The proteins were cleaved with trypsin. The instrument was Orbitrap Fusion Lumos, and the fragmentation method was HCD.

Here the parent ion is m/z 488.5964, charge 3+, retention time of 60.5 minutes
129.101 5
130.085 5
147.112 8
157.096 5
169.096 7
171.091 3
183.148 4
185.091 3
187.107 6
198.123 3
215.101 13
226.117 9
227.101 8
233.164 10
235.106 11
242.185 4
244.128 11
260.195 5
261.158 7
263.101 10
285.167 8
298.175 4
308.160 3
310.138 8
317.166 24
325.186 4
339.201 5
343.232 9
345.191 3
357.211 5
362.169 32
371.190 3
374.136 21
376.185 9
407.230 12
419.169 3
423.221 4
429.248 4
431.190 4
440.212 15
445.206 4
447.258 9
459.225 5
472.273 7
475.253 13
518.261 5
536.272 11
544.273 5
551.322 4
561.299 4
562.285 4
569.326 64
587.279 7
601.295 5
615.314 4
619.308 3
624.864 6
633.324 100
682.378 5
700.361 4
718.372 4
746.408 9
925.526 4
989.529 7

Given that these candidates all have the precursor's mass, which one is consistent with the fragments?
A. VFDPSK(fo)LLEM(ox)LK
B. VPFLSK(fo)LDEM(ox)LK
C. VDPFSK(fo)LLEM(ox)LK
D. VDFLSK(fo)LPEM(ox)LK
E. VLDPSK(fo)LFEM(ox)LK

Answer: D
Matched fragment ions of the b and y series: 7 for A, 4 for B, 7 for C, 13 for D and 4 for E.

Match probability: 0.90
Fragment assignments:
* 129.101 = y(1)-H2O
* 130.085 = y(1)-NH3
* 147.112 = y(1)
* 187.107 = a(2)
* 215.101 = b(2)
* 226.117 = int(SK(fo)-H2O)
* 227.101 = int(PE)
* 233.164 = int(FL-CO)
* 235.106 = int(DF-CO)
* 242.185 = y(2)-H2O
* 244.128 = int(SK(fo))
* 260.195 = y(2)
* 261.158 = int(FL)
* 263.101 = int(DF)
* 285.167 = y(5)-CH4SO++
* 308.160 = y(5)-H2O++
* 317.166 = y(5)++
* 339.201 = int(LSK(fo)-H2O)
* 343.232 = y(3)-CH4SO
* 357.211 = int(LSK(fo))
* 362.169 = b(3)
* 374.136 = int(PEM(ox))
* 376.185 = int(DFL)
* 407.230 = y(3)
* 447.258 = a(4)
* 472.273 = y(4)-CH4SO
* 475.253 = b(4)
* 518.261 = y(4)-H2O
* 536.272 = y(4)
* 544.273 = b(5)-H2O
* 562.285 = b(5)
* 569.326 = y(5)-CH4SO
* 615.314 = y(5)-H2O
* 633.324 = y(5)
* 700.361 = b(6)-H2O
* 718.372 = b(6)
* 746.408 = y(6)
* 925.526 = y(8)-CH4SO
* 989.529 = y(8)